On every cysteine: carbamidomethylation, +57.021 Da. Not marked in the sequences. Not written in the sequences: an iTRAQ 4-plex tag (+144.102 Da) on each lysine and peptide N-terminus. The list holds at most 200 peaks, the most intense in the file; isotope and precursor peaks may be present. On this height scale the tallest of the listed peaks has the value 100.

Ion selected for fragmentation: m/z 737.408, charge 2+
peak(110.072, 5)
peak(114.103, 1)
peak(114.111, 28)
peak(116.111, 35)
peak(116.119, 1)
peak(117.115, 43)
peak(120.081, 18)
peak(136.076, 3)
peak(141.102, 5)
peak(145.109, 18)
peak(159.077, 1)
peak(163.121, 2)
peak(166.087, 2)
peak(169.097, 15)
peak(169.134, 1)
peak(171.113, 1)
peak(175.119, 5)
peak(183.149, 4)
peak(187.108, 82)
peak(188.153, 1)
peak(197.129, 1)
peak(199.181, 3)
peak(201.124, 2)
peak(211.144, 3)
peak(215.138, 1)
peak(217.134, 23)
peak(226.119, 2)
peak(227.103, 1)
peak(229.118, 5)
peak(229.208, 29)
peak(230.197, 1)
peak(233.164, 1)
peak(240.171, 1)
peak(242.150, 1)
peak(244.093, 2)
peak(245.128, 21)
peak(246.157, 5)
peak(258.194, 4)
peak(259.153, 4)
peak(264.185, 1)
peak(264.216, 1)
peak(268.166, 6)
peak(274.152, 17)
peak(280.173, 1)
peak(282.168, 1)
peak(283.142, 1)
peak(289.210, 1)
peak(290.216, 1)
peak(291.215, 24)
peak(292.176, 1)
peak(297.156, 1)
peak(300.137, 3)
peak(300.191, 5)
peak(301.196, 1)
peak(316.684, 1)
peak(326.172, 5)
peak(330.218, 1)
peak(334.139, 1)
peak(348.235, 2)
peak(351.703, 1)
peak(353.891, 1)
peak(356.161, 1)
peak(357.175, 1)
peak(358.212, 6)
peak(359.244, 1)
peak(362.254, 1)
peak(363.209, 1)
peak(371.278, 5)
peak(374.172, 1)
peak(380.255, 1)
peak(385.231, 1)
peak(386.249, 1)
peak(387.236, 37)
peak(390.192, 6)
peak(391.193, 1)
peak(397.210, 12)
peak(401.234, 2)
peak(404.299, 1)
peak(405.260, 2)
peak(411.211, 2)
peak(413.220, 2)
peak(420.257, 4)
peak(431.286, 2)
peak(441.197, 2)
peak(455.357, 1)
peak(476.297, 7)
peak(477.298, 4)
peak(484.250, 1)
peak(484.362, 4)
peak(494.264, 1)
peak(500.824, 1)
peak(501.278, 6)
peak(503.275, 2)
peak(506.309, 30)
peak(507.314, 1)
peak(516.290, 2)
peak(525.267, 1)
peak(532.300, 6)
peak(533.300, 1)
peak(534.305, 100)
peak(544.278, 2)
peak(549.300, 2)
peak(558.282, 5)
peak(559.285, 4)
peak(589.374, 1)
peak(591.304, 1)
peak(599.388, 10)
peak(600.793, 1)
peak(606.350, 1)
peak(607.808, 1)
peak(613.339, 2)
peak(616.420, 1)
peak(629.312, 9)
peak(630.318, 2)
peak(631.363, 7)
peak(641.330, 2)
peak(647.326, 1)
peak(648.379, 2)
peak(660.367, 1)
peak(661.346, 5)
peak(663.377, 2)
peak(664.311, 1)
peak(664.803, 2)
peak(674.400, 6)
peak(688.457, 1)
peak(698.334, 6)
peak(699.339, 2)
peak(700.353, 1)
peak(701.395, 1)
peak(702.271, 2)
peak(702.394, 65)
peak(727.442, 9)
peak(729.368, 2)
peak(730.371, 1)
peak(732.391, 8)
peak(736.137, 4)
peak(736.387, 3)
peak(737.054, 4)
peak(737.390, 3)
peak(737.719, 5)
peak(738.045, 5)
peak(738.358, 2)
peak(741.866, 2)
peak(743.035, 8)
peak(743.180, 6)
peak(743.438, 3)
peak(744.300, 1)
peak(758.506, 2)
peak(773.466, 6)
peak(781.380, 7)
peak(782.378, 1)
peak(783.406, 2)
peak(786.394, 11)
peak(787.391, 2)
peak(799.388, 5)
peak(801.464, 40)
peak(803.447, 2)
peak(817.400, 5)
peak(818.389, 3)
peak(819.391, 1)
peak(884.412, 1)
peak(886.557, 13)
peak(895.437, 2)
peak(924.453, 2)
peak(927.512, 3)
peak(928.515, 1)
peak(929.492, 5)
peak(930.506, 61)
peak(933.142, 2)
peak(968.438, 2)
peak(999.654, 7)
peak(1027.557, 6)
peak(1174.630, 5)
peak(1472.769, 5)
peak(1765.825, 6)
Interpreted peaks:
- 187.108: y2+
- 300.191: y3+
- 274.152: b1+
- 387.236: b2+
- 534.305: b3+
- 631.363: b4+
- 702.394: b5+
- 801.464: b6+
- 930.506: b7+
- 1027.557: b8+
- 1174.630: b9+
- 169.097: y2-H2O+
- 516.290: b3-H2O+
- 246.157: a1+
- 359.244: a2+
- 506.309: a3+
- 674.400: a5+
- 773.466: a6+
- 171.113: internal AV
- 183.149: internal LP-CO
- 201.124: internal VE-CO
- 211.144: internal LP
- 217.134: internal FP-CO
- 227.103: internal EP
- 229.118: internal VE
- 245.128: internal FP
- 268.166: internal PAV
- 326.172: internal VEP
- 356.161: internal EPF-H2O
- 358.212: internal LFP
- 374.172: internal EPF
- 397.210: internal PAVE
- 494.264: internal PAVEP
- 641.330: internal PAVEPF
- 120.081: imm F
- 145.109: intact tag
- 114.103: reporter
- 114.111: reporter
- 116.111: reporter
- 116.119: reporter
- 117.115: reporter
- 301.196: y3+ isotope
- 507.314: a3+ isotope
Likeliest peptide: ELFPAVEPFLPA, probability 99%
Modifications: only the fixed ones; Formula: C70[13C]3H108N13[15N]O18; Share of listed intensity explained: 64%; Order not fixed by the main ion series: P11-A12

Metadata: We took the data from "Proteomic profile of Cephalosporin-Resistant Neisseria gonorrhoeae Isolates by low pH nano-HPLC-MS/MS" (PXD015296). Biological source: Neisseria gonorrhoeae. Cells grown 20 h on GC agar, lysed in urea/SDS with sonication, reduced, alkylated, acetone-precipitated, trypsin-digested, iTRAQ 4plex labelled and pooled; high-pH RP fractionation into 12 fractions; nano-LC C18 on Q Exactive. Sample details: material: cells; medium: GC agar; time: 20 h growth; extract: whole-cell lysate, tryptic peptides; itraq channels: reference strain ATCC 49226 (114) and three cephalosporin-resistant clinical isolates (115, 116, 117). Proteins were digested with trypsin. MS used: Q Exactive.